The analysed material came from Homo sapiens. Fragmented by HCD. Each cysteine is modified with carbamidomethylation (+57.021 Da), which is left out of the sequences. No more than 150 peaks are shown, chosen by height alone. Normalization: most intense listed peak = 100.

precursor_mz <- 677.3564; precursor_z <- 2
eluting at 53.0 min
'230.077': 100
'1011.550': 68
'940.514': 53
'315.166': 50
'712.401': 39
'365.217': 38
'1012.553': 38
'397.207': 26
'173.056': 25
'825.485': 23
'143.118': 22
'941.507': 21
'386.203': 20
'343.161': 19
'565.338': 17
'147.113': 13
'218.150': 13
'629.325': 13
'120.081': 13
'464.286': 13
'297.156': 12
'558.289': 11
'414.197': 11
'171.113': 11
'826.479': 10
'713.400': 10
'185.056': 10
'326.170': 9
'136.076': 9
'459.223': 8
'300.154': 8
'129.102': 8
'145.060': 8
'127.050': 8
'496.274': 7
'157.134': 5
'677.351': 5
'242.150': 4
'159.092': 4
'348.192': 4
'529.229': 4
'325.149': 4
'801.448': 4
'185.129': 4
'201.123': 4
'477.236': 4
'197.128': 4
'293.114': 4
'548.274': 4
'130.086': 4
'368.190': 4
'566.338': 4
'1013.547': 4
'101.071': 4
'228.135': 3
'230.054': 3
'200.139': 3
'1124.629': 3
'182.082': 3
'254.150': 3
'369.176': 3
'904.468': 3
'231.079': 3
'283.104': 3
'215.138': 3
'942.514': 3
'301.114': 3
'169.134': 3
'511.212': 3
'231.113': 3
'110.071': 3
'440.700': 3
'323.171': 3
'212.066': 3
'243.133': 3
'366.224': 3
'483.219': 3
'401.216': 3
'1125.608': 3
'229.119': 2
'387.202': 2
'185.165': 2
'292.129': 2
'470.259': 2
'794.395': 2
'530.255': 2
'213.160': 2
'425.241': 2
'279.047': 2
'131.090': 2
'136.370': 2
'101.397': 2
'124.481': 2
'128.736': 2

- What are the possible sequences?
  N(deam)GGLADIFTVFAK
How sure: 99%
Next best: -

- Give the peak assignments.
  m/z 120.081: imm. F
m/z 129.102: y1-H2O+
m/z 130.086: y1-NH3+
m/z 143.118: int(GL-CO)
m/z 145.060: a2+
m/z 147.113: y1+
m/z 157.134: int(LA-CO)
m/z 171.113: int(GL)
m/z 173.056: b2+
m/z 185.129: int(LA)
m/z 200.139: y2-H2O+
m/z 201.123: y2-NH3+
m/z 212.066: b3-H2O+
m/z 218.150: y2+
m/z 228.135: int(GGL)
m/z 229.119: int(DI)
m/z 230.077: b3+
m/z 231.079: b3+ isotope
m/z 242.150: int(GLA)
m/z 300.154: int(LAD)
m/z 315.166: a4+
m/z 325.149: b4-H2O+
m/z 343.161: b4+
m/z 348.192: y3-NH3+
m/z 365.217: y3+
m/z 366.224: y3+ isotope
m/z 386.203: a5+
m/z 414.197: b5+
m/z 464.286: y4+
m/z 477.236: int(DIFT)
m/z 511.212: b6-H2O+
m/z 529.229: b6+
m/z 565.338: y5+
m/z 566.338: y5+ isotope
m/z 677.351: precursor++
m/z 712.401: y6+
m/z 713.400: y6+ isotope
m/z 825.485: y7+
m/z 940.514: y8+
m/z 1011.550: y9+
m/z 1012.553: y9+ isotope
m/z 1124.629: y10+

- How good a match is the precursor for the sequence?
  Against the calculated m/z of 677.3561, the error is +0.5 ppm.